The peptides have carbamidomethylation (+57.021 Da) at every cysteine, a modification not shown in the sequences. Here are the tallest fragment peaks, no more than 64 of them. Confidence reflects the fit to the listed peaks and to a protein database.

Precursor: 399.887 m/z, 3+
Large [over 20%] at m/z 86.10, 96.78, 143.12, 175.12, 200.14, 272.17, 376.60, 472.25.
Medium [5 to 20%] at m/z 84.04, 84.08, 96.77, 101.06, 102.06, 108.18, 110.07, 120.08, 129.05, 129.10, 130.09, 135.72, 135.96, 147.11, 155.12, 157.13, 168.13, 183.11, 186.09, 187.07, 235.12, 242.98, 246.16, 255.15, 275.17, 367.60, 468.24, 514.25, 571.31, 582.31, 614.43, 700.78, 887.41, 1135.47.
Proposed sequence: GEVLDIVAEPR
Certainty: confident
Alternative assignments: -
Mods: none
Bonds covered: 6 of 10
Source protein: Exoribonuclease 2 (rnb, Q8X7D6)
Position in protein: 372-382
Taxon: Escherichia coli
Precursor neutral mass: 1196.639 Da
Order not shown by the fragments: G1-E2, V3-D5, A8-E9
Annotation: y1 +R = 175.12 | y2 +P = 272.17 | y4 +AE = 472.25 | y5 +V = 571.31 | b2 +GE = 187.07 | b5 +VLD = 514.25 | y2-NH3 = 255.15 | immonium E-H2O = 84.04 | immonium L/I = 86.10 | immonium E = 102.06

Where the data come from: Species in the dataset: Escherichia coli and Bacillus subtilis subsp. subtilis 6051-HGW. Conditions of this sample: strain: K12; material: cells; medium: M9 minimal medium with glucose; treatment: glucose-2-13C labeling; dose: 0% 13C2 glucose (natural abundance). Proteins were digested with trypsin. For these measurements the instrument was Q Exactive Plus and fragmentation was done by HCD.